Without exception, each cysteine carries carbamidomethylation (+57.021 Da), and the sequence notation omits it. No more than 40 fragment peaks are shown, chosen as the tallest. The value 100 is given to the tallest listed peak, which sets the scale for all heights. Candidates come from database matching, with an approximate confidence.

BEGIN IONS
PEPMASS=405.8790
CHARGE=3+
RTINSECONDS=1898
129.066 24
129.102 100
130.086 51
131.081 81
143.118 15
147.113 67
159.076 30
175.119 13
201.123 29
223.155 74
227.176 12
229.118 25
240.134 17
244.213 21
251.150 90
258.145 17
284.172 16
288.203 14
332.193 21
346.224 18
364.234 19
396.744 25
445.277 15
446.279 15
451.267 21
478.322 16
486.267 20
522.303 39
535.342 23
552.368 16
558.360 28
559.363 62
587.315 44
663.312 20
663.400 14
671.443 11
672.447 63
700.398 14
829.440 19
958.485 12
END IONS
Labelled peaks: 147.113 [y1], 284.172 [y2], 486.267 [y4], 587.315 [y5], 700.398 [y6], 829.440 [y7], 958.485 [y8], 159.076 [b2], 258.145 [b3], 129.102 [y1-H2O], 130.086 [y1-NH3], 240.134 [b3-H2O], 131.081 [a2]
Rank 1: SAVEEITTTHK, probability 0.99
Elemental formula: C51H86N14O20
Theoretical neutral mass: 1214.6143 Da
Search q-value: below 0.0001
Residues whose order the peaks leave open: S1-A2
Apparently also in the isolation window: HLLLGQK, charge 2, m/z 404.76; its peaks: 251.150 [b2], 332.193 [y3], 364.234 [b3], 445.277 [y4], 558.360 [y5], 671.443 [y6]

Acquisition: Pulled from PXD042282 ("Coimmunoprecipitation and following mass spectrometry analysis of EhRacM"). The sample was sourced from Entamoeba histolytica HM-1:IMSS. The sample: strain: HM-1:IMSS; material: trophozoites; genotype: empty vector (pEhEx-HA mock); treatment: DSP crosslinking; medium: BIS medium; extract: anti-HA co-immunoprecipitation eluate. Peptides were produced with trypsin as the protease. Instrument for these spectra: Orbitrap Fusion Lumos.